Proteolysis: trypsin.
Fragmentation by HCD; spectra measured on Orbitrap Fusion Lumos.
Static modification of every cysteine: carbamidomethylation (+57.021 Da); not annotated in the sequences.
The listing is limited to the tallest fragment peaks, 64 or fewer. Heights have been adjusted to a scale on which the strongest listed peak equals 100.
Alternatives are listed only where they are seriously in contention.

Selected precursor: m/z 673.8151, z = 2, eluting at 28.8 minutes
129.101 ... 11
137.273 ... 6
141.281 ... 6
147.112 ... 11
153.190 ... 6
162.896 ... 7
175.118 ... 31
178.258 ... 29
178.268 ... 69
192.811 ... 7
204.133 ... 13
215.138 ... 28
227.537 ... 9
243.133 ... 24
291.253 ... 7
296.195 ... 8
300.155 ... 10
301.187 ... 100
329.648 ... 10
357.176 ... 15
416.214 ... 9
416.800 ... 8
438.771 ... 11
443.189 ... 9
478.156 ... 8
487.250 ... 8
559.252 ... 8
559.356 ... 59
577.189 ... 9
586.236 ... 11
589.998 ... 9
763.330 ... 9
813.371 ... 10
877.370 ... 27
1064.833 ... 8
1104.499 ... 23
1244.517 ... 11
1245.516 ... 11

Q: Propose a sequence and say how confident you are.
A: IENLNM(+15.99)EADPGK
Conf.: confident
Other candidates: none

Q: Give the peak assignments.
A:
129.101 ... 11 y(1)-18
137.273 ... 6 unassigned
141.281 ... 6 unassigned
147.112 ... 11 y(1)
153.190 ... 6 unassigned
162.896 ... 7 unassigned
175.118 ... 31 unassigned
178.258 ... 29 unassigned
178.268 ... 69 unassigned
192.811 ... 7 unassigned
204.133 ... 13 y(2)
215.138 ... 28 a(2)
227.537 ... 9 unassigned
243.133 ... 24 b(2)
291.253 ... 7 unassigned
296.195 ... 8 unassigned
300.155 ... 10 unassigned
301.187 ... 100 y(3)
329.648 ... 10 unassigned
357.176 ... 15 b(3)
416.214 ... 9 y(4)
416.800 ... 8 unassigned
438.771 ... 11 unassigned
443.189 ... 9 unassigned
478.156 ... 8 unassigned
487.250 ... 8 y(5)
559.252 ... 8 unassigned
559.356 ... 59 unassigned
577.189 ... 9 unassigned
586.236 ... 11 unassigned
589.998 ... 9 unassigned
763.330 ... 9 y(7)
813.371 ... 10 y(8)-64
877.370 ... 27 y(8)
1064.833 ... 8 unassigned
1104.499 ... 23 y(10)
1244.517 ... 11 unassigned
1245.516 ... 11 unassigned

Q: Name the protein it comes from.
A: Basigin (BSG, A0A8I5NL30, Papio anubis), residues 361 to 372.

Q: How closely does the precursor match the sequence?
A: The calculated m/z equals 673.8165; accordingly, the error equals -2.0 ppm.

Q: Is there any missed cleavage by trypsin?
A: No missed sites.

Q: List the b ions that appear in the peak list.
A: b2 and b3.